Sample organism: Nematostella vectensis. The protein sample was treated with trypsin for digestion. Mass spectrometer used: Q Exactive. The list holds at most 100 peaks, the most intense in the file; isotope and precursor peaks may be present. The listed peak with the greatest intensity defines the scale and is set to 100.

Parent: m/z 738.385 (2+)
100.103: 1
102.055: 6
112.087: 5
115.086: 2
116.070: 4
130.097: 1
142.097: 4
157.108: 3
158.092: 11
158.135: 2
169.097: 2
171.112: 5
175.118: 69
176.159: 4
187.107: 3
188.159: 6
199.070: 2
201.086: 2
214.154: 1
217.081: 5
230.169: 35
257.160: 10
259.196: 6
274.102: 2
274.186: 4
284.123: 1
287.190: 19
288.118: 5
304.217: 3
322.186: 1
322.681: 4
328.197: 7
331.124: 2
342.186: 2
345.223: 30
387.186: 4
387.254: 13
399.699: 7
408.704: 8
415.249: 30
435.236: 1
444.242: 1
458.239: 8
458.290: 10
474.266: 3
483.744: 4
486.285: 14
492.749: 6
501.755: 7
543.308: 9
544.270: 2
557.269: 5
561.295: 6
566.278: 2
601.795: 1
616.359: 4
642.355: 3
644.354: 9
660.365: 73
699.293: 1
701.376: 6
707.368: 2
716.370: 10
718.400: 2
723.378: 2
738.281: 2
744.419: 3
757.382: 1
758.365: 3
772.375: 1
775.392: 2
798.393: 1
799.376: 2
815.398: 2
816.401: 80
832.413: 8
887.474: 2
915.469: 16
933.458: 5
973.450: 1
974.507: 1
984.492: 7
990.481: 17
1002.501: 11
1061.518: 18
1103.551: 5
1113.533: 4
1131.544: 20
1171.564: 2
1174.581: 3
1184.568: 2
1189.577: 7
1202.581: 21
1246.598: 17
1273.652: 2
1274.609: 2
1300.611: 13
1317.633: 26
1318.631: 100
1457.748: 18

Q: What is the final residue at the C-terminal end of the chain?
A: R = arginine.

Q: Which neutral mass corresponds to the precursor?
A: The expression (m/z − 1.00728) × 2 evaluates to 1474.755 Da.

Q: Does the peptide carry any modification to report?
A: Yes, it has a TMT 6/10/11-plex tag on the N-terminus.

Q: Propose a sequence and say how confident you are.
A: [+229.1629]-GQAGTGDVSEAVR
Certainty: high, 99%
Close rivals: none found

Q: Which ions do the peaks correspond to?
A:
175.118: y1
274.186: y2
345.223: y3
474.266: y4
561.295: y5
660.365: y6
775.392: y7
832.413: y8
933.458: y9
990.481: y10
1061.518: y11
1189.577: y12
287.190: b1
415.249: b2
486.285: b3
543.308: b4
644.354: b5
701.376: b6
816.401: b7
915.469: b8
1002.501: b9
1131.544: b10
1202.581: b11
157.108: y1-H2O
158.092: y1-NH3
257.160: y2-NH3
328.197: y3-NH3
544.270: y5-NH3
642.355: y6-H2O
757.382: y7-H2O
758.365: y7-NH3
973.450: y10-NH3
1171.564: y12-H2O
798.393: b7-H2O
799.376: b7-NH3
984.492: b9-H2O
1113.533: b10-H2O
1184.568: b11-H2O
259.196: a1
387.254: a2
458.290: a3
616.359: a5
887.474: a8
974.507: a9
1103.551: a10
1174.581: a11
169.097: int VS-H2O
171.112: int AV
187.107: int VS
199.070: int SE-H2O
201.086: int EA
217.081: int SE
274.102: int TGD
288.118: int SEA
331.124: int GTGD
387.186: int VSEA
102.055: Imm-E
112.087: Imm-R-NH3
230.169: intact tag